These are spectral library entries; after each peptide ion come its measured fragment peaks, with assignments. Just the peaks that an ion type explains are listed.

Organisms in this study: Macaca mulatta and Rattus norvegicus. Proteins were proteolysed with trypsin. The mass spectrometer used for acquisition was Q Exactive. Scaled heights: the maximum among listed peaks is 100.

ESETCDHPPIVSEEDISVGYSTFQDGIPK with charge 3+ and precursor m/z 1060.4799
226.15, 16 y2-H2O
227.06, 8 int ED-H2O
244.09, 22 int QD
244.16, 86 y2
245.07, 9 int ED
276.13, 5 int FQ
328.11, 6 b3-H2O
346.12, 8 b3
356.11, 7 int EED-H2O
374.12, 4 int EED
391.16, 7 int FQD
407.26, 5 int PPIV
414.27, 22 y4
445.19, 5 int VSEE
461.15, 35 int SEED
529.30, 7 y5
657.35, 9 y6
802.26, 17 b7
804.42, 8 y7
834.83, 7 b15++
905.46, 16 y8
992.50, 40 y9
1091.45, 9 b10-H2O
1109.45, 22 b10
1155.56, 26 y10
1190.51, 23 b11-H2O
1208.52, 43 b11
1212.59, 100 y11
1277.55, 7 b12-H2O
1311.65, 22 y12
1398.68, 38 y13
1668.67, 28 b15
1781.75, 7 b16
Match probability: 99%